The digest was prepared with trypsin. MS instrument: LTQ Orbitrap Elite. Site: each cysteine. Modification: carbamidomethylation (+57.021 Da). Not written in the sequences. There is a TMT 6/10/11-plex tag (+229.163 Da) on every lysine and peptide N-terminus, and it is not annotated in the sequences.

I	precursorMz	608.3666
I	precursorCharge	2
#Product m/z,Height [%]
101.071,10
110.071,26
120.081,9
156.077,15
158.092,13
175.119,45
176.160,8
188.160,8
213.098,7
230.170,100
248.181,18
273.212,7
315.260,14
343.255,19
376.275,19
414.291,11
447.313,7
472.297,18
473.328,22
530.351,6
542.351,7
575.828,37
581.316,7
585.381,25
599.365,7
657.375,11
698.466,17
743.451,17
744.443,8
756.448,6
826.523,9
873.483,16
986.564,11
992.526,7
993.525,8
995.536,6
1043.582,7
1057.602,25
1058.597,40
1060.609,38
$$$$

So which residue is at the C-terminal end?
R (arginine).

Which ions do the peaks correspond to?
175.119 y1 +R, 744.443 y6, 873.483 y7 +E, 343.255 b1 +L, 472.297 b2 +E, 585.381 b3 +I, 698.466 b4 +I, 826.523 b5 +Q, 158.092 y1-NH3, 315.260 a1, 599.365 precursor-H2O(2+), 101.071 Q immonium, 230.170 whole tag

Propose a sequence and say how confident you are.
LEIIQSQR
Posterior probability: 99%

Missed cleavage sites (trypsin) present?
It has none.

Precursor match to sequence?
Calculation gives m/z 608.3666, hence an error of +0.1 ppm.